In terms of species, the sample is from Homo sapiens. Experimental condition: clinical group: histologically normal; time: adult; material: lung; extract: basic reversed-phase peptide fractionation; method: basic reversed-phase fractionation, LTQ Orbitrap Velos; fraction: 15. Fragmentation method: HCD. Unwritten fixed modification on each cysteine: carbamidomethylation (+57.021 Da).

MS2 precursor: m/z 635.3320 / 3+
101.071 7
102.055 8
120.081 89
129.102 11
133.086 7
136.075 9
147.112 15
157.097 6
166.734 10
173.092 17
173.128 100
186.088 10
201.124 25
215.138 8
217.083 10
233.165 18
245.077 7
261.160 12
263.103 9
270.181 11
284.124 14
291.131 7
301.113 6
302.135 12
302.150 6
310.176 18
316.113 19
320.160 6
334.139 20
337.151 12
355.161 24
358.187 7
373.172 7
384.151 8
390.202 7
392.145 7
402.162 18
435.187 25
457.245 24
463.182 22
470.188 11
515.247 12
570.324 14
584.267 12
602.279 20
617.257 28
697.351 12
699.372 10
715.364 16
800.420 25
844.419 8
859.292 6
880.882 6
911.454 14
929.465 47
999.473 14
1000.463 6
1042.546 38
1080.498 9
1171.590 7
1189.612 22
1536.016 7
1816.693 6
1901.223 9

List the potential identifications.
1. SITDGQIFLETELFYK, 99%

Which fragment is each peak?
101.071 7 Q immonium
102.055 8 E immonium
120.081 89 F immonium
129.102 11 y1-18
133.086 7 none
136.075 9 Y immonium
147.112 15 y1
157.097 6 none
166.734 10 none
173.092 17 none
173.128 100 a2
186.088 10 int(GQ)
201.124 25 b2
215.138 8 int(IT)
217.083 10 int(TD)
233.165 18 int(IF-28)
245.077 7 none
261.160 12 int(IF)
263.103 9 none
270.181 11 none
284.124 14 none
291.131 7 none
301.113 6 int(DGQ)
302.135 12 none
302.150 6 none
310.176 18 y2
316.113 19 none
320.160 6 none
334.139 20 none
337.151 12 none
355.161 24 none
358.187 7 none
373.172 7 none
384.151 8 none
390.202 7 int(FLE)
392.145 7 none
402.162 18 int(TDGQ)
435.187 25 none
457.245 24 y3
463.182 22 none
470.188 11 none
515.247 12 none
570.324 14 y4
584.267 12 b6-18
602.279 20 b6
617.257 28 none
697.351 12 b7-18
699.372 10 y5
715.364 16 b7
800.420 25 y6
844.419 8 b8-18
859.292 6 none
880.882 6 none
911.454 14 y7-18
929.465 47 y7
999.473 14 none
1000.463 6 none
1042.546 38 y8
1080.498 9 none
1171.590 7 none
1189.612 22 y9
1536.016 7 none
1816.693 6 none
1901.223 9 none

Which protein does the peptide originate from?
ATP synthase F(1) complex subunit alpha, mitochondrial (ATP5F1A, P25705), residues 387 to 402.

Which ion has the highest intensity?
Assignment for m/z 173.128: a2, i.e. the first 2 residues (SI), charge 1+, minus CO.

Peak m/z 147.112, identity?
The signal at m/z 147.112 is annotated y1: the last residue (K), charge 1+.

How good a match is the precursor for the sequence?
Referenced to the computed m/z of 635.3278, the error is +6.7 ppm.